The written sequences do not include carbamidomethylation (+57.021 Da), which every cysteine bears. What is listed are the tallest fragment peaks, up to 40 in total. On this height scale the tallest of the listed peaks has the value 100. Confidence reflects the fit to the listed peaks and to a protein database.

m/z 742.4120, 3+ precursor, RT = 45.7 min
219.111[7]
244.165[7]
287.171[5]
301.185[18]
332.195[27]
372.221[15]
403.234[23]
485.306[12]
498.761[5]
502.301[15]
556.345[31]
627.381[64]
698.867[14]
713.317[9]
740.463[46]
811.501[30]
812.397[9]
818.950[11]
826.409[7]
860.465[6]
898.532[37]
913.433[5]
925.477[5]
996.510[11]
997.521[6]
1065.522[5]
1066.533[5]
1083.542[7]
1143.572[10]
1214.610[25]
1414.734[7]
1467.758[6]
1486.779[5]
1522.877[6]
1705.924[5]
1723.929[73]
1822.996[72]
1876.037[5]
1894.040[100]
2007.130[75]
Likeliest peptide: AFLAVSDRPDAALSAIAALAGPK
Assignment confidence: 0.99
Modified residues: none
Chemical formula: C100H165N27O30
Share of listed intensity explained: 89%
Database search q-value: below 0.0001
Protein match: ATP phosphoribosyltransferase regulatory subunit (CCNA_03627, A0A0H3CDV1)
Protein positions: 268-290
Taxon: Caulobacter vibrioides
Residues whose order the peaks leave open: A1-F2, D7-R8, P9-A11, P22-K23
Fragment matches: y20 at 1894.04 | y21 at 2007.13 | y18 at 1723.93 | y19 at 1823.00 | y7 at 627.38 | y8 at 740.46 | y10 at 898.53 | y6 at 556.35 | y9 at 811.50 | b3 at 332.20 | b12 at 1214.61 | b4 at 403.23 | y3 at 301.19 | b5 at 502.30 | y4 at 372.22 | b14-H2O(2+) at 698.87 | y5 at 485.31 | y17(2+) at 818.95 | b11 at 1143.57 | b14 at 1414.73 | y2 at 244.17 | b2 at 219.11 | b15-H2O at 1467.76 | b8 at 860.47 | y20-H2O at 1876.04 | y18-H2O at 1705.92

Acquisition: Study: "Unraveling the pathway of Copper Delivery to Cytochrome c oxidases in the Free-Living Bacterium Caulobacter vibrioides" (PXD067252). The sample was sourced from Caulobacter vibrioides NA1000. Conditions of this sample: strain: NA1000; material: whole cells. Digestion of the proteins employed trypsin. Instrument | timsTOF Pro.